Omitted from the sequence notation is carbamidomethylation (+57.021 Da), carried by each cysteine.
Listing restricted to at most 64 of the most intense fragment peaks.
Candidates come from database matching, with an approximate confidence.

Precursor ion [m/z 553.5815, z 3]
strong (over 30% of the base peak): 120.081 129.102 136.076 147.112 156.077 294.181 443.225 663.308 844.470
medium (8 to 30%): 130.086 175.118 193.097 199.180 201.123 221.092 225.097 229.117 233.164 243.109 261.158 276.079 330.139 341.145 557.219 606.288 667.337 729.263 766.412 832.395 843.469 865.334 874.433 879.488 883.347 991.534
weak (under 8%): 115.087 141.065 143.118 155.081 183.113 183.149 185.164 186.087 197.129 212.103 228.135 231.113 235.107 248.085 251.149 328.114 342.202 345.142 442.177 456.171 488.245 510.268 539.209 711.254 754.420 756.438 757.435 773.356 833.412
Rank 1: DPDQTDGPGLGYLSSH, probability 99%
Monoisotopic mass: 1657.7220 Da
Mass error: +0.4 ppm
Matched intensity: 37%
Protein: Gelsolin (Gsn, P13020)
Taxon: Mus musculus
Observed mass: 1657.723 Da
Specificity: one end was not made by the enzyme
Order not shown by the fragments: D1-D3, D6-G7
Assigned peaks: 136.076 [Imm-Y] | 156.077 [y(1)] | 212.103 [internal-GPG] | 225.097 [y(2)-H2O] | 228.135 [internal-GLG] | 243.109 [y(2)] | 328.114 [b(3)] | 330.139 [y(3)] | 341.145 [internal-PDQ] | 345.142 [internal-DQT] | 443.225 [y(4)] | 456.171 [b(4)] | 539.209 [b(5)-H2O] | 557.219 [b(5)] | 606.288 [y(5)] | 663.308 [y(6)] | 711.254 [b(7)-H2O] | 729.263 [b(7)] | 833.412 [y(8)] | 865.334 [b(9)-H2O] | 883.347 [b(9)]

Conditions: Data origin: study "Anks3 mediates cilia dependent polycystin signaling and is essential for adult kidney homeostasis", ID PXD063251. Origin (species): Mus musculus. Sample details: strain: Pkd1 flox/flox; Pax8rtTA; TetOCre; material: primary kidney cell culture; extract: anti-Anks3 immunoprecipitate, 75 kDa gel band. Proteins were proteolysed with trypsin. The peptides were measured on Q Exactive Plus.